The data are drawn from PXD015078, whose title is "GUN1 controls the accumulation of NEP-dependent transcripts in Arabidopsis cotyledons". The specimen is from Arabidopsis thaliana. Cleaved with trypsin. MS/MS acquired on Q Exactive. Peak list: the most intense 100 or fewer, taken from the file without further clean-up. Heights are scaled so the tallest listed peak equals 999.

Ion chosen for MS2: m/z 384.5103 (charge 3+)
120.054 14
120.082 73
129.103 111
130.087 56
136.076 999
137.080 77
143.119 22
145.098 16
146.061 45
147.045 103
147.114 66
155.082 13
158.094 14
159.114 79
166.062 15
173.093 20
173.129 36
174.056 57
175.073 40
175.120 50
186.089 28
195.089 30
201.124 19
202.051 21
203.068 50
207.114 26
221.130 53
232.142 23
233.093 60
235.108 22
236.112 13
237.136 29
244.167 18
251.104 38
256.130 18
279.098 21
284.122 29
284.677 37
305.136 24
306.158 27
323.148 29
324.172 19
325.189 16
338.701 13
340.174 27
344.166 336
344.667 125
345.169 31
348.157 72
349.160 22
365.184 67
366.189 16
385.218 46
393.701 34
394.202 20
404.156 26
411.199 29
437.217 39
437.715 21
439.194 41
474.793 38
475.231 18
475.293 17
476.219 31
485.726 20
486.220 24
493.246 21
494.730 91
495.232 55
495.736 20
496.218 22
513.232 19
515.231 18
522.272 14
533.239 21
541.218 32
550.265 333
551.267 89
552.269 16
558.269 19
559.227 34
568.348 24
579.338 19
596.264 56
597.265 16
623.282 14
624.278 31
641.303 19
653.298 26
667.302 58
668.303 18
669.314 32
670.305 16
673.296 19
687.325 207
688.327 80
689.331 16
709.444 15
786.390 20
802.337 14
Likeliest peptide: YDSVHGQW(+31.99)K
Reliability: 90%
Calculated monoisotopic mass: 1150.5043 Da
Matched intensity: 68%
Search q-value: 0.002
Ions assigned: 129.103 -> y1-H2O; 130.087 -> y1-NH3; 136.076 -> Imm-Y; 137.080 -> Imm-Y M+1; 147.114 -> y1; 158.094 -> int. GQ-CO; 175.073 -> int. DS-CO; 186.089 -> int. GQ; 195.089 -> int. HG; 203.068 -> int. DS; 237.136 -> int. VH; 251.104 -> a2; 279.098 -> b2; 323.148 -> int. HGQ; 344.166 -> y5^2; 344.667 -> y5^2 M+1; 345.169 -> y5^2 M+2; 348.157 -> y2-NH3; 349.160 -> y2-NH3 M+1; 365.184 -> y2; 366.189 -> y2 M+1; 393.701 -> y6^2; 394.202 -> y6^2 M+1; 404.156 -> int. GQW(+31.99); 437.217 -> y7^2; 437.715 -> y7^2 M+1; 439.194 -> int. DSVH; 475.231 -> y3-H2O; 476.219 -> y3-NH3; 485.726 -> y8-H2O^2; 486.220 -> y8-NH3^2; 493.246 -> y3; 494.730 -> y8^2; 495.232 -> y8^2 M+1; 495.736 -> y8^2 M+2; 533.239 -> y4-NH3; 541.218 -> int. HGQW(+31.99); 550.265 -> y4; 551.267 -> y4 M+1; 552.269 -> y4 M+2; 687.325 -> y5; 688.327 -> y5 M+1; 689.331 -> y5 M+2; 786.390 -> y6